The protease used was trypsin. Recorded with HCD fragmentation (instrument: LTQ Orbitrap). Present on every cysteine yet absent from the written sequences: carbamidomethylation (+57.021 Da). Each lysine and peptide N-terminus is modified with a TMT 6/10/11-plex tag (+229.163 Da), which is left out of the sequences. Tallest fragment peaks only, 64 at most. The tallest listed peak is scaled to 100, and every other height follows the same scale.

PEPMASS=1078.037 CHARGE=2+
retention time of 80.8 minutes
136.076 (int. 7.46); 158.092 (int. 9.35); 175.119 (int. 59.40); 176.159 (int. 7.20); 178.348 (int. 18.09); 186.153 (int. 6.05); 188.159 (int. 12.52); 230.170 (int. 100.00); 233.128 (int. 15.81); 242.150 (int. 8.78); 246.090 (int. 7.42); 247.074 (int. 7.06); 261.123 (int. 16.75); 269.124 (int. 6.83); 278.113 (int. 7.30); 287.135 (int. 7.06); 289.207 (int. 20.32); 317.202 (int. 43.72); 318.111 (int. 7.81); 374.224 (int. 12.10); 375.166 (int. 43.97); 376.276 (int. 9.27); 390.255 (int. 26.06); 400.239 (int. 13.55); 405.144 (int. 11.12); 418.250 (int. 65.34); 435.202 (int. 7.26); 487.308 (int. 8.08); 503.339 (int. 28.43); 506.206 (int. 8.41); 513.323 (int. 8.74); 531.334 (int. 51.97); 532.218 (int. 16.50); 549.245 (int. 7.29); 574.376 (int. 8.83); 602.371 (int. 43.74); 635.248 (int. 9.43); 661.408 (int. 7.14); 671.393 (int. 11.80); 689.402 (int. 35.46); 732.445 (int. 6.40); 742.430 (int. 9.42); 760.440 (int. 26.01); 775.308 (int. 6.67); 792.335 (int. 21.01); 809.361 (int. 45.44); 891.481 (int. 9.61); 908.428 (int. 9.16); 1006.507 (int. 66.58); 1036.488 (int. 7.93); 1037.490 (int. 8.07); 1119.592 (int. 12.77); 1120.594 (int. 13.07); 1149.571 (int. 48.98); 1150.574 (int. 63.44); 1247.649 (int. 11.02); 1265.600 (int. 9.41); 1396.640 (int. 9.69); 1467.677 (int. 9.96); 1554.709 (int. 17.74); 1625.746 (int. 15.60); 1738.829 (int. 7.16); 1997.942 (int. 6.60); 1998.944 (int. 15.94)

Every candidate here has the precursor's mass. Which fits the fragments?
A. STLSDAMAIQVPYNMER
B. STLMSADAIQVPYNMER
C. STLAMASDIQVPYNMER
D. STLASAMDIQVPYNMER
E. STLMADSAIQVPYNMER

D
Counting the matched b and y ions gives 13 for A, 13 for B, 15 for C, 17 for D and 13 for E.

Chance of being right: 99%
Peak annotations: 175.12 -> y1, 435.20 -> y3, 549.25 -> y4, 809.36 -> y6, 908.43 -> y7, 1036.49 -> y8, 1149.57 -> y9, 317.20 -> b1, 418.25 -> b2, 531.33 -> b3, 602.37 -> b4, 689.40 -> b5, 760.44 -> b6, 891.48 -> b7, 1006.51 -> b8, 1119.59 -> b9, 1247.65 -> b10, 158.09 -> y1-NH3, 287.14 -> y2-NH3, 532.22 -> y4-NH3, 792.34 -> y6-NH3, 400.24 -> b2-H2O, 513.32 -> b3-H2O, 671.39 -> b5-H2O, 742.43 -> b6-H2O, 289.21 -> a1, 390.26 -> a2, 503.34 -> a3, 574.38 -> a4, 661.41 -> a5, 732.45 -> a6, 233.13 -> int PY-CO, 242.15 -> int IQ, 246.09 -> int NM, 247.07 -> int MD, 261.12 -> int PY, 278.11 -> int YN, 318.11 -> int AMD, 375.17 -> int PYN, 405.14 -> int SAMD, 506.21 -> int PYNM, 635.25 -> int PYNME, 136.08 -> imm(Y), 230.17 -> whole tag, 1037.49 -> y8 isotope, 1120.59 -> b9 isotope, 1150.57 -> y9 isotope